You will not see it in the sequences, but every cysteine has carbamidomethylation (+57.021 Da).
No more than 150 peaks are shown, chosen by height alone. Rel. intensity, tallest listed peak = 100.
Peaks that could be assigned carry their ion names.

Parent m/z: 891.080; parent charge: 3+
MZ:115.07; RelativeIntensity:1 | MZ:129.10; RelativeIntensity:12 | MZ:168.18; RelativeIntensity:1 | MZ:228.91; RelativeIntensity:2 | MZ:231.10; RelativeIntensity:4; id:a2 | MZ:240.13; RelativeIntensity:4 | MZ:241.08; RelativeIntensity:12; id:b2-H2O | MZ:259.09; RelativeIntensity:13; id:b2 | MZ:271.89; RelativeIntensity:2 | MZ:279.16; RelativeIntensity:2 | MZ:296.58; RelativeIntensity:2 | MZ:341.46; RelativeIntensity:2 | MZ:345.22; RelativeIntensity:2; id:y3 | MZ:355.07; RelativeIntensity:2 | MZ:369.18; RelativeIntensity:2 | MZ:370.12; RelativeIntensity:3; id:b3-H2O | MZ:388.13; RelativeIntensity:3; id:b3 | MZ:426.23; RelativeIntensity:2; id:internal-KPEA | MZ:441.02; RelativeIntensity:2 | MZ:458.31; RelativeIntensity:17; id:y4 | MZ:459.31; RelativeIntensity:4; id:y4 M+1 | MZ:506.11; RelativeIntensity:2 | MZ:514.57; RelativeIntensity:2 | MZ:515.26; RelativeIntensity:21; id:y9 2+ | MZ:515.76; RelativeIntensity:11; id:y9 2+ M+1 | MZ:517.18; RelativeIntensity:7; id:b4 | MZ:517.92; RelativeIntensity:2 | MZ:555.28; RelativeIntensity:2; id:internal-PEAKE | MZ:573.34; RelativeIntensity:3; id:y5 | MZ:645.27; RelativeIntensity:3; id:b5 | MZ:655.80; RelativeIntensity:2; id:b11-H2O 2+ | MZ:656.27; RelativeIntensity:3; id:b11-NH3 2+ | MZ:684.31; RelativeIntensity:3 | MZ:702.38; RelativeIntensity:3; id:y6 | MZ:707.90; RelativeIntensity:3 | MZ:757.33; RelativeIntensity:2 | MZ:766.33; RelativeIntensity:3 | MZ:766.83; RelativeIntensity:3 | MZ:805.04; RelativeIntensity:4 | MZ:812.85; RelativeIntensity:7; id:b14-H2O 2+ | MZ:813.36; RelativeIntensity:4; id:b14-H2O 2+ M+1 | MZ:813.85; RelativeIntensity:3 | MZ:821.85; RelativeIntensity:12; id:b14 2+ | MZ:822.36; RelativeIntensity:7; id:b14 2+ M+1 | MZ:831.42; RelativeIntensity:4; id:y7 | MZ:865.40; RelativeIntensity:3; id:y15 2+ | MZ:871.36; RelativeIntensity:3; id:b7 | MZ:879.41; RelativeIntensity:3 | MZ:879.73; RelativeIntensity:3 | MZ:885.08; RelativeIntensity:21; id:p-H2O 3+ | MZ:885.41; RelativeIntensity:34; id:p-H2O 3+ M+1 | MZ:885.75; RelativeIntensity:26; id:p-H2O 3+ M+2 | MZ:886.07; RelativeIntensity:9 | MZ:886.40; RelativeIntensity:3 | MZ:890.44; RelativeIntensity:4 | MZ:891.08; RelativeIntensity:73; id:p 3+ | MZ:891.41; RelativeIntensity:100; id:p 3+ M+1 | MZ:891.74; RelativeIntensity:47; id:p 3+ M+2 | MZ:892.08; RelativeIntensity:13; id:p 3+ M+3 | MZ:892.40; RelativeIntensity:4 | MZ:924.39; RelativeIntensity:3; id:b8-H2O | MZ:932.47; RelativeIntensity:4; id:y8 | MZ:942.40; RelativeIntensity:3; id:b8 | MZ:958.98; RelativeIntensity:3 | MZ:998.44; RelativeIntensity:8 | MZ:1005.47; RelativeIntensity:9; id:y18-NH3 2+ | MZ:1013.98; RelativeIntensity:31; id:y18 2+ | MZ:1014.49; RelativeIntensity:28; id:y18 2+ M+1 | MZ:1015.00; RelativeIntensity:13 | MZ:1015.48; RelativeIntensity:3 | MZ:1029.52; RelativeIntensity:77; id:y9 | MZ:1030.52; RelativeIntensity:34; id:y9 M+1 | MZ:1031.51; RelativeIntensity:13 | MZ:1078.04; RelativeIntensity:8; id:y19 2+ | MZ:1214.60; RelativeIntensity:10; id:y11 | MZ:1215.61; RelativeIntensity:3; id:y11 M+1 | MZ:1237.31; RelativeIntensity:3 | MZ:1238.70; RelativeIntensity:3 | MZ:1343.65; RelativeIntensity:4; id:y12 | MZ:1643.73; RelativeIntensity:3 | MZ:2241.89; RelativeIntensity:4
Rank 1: EEEEKPEAKEEEGQPTEEDLGLR (confidence 99%)
PTMs: none | Elemental formula: C110H175N29O48 | Backbone bonds with an ion: 15 of 22 | Protein's organism: Homo sapiens | Neutral mass: 2670.218 Da | Order not fixed by the main ion series: P6-E7, K9-E11, G13-Q14, G21-R23

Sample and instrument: Sample species: Homo sapiens. Protease: trypsin. Fragmentation by HCD.